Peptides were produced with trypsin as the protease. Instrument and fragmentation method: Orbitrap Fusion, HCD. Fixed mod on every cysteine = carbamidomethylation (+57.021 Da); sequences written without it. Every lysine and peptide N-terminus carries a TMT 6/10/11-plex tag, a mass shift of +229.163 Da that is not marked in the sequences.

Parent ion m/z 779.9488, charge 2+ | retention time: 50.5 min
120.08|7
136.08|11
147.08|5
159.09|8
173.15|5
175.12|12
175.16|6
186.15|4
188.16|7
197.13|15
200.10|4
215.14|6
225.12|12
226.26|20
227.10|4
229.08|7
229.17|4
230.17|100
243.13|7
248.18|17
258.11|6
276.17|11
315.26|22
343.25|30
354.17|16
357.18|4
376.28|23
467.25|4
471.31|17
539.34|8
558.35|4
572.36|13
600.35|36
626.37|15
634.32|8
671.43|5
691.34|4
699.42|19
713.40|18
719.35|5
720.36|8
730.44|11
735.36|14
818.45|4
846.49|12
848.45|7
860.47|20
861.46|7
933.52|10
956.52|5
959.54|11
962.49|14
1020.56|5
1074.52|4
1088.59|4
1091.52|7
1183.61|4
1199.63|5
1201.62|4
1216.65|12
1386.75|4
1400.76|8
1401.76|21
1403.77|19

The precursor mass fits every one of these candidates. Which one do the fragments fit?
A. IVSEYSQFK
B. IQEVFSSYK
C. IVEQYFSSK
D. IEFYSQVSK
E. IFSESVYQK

Candidate B, IQEVFSSYK.

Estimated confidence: 0.99
Ion assignments: 120.08 is imm(F); 136.08 is imm(Y); 230.17 is cleaved tag; 258.11 is int(QE); 315.26 is a1; 343.25 is b1; 357.18 is int(QEV); 376.28 is y1; 471.31 is b2; 539.34 is y2; 572.36 is a3; 600.35 is b3; 626.37 is y3; 671.43 is a4; 699.42 is b4; 713.40 is y4; 846.49 is b5; 860.47 is y5; 933.52 is b6; 959.54 is y6; 1020.56 is b7; 1088.59 is y7; 1183.61 is b8; 1199.63 is y8-17; 1216.65 is y8